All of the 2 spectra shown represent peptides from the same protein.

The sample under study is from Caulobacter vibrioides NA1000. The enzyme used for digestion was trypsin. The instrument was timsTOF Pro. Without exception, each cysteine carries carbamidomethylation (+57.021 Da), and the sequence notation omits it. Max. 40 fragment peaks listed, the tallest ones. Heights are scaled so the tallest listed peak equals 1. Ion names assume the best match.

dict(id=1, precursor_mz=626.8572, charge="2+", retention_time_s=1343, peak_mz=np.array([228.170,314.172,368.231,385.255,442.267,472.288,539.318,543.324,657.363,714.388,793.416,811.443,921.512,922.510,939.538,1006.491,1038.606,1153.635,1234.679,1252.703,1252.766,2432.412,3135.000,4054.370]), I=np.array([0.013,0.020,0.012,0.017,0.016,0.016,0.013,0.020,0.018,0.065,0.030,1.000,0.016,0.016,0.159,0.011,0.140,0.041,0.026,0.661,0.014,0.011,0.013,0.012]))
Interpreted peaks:
228.170	int(VK)
314.172	b3
368.231	y3-NH3
385.255	y3
442.267	b4
472.288	y4
539.318	b5
543.324	y5
657.363	y6
714.388	y7
811.443	y8
922.510	y9-NH3
939.538	y9
1038.606	y10
1153.635	y11
1252.703	parent
Potential peptides:
1. VDVKPGNASPLR: secure

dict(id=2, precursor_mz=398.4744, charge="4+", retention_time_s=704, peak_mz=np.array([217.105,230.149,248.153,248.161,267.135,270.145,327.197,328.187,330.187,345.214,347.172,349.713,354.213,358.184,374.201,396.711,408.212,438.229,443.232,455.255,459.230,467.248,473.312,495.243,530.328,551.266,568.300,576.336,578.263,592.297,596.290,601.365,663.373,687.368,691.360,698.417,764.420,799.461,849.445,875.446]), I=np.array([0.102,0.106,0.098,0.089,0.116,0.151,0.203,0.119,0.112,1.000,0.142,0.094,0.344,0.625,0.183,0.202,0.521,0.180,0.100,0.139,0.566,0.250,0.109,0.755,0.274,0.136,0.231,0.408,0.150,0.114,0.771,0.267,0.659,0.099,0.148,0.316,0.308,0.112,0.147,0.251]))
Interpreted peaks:
230.149	y2-H2O
248.161	y2
270.145	int(TPA)
327.197	y3-H2O
328.187	y3-NH3
345.214	y3
347.172	b7²⁺
349.713	y7²⁺
354.213	int(PAGK)
358.184	int(SGGR)
396.711	b8²⁺
408.212	int(GGRH)
438.229	b9-H2O²⁺
459.230	b5
473.312	y4
530.328	y5
551.266	b12-NH3²⁺
596.290	b6
601.365	y6
698.417	y7
799.461	y8
875.446	b9-H2O
Potential peptides:
1. TSGGRHPVTPAGKPTK: secure

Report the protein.
Large ribosomal subunit protein uL2 (rplB, B8H4D7).

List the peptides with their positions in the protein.
VDVKPGNASPLR (122-133), TSGGRHPVTPAGKPTK (239-254).

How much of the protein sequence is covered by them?
Out of 279 residues, 28; that is 10%.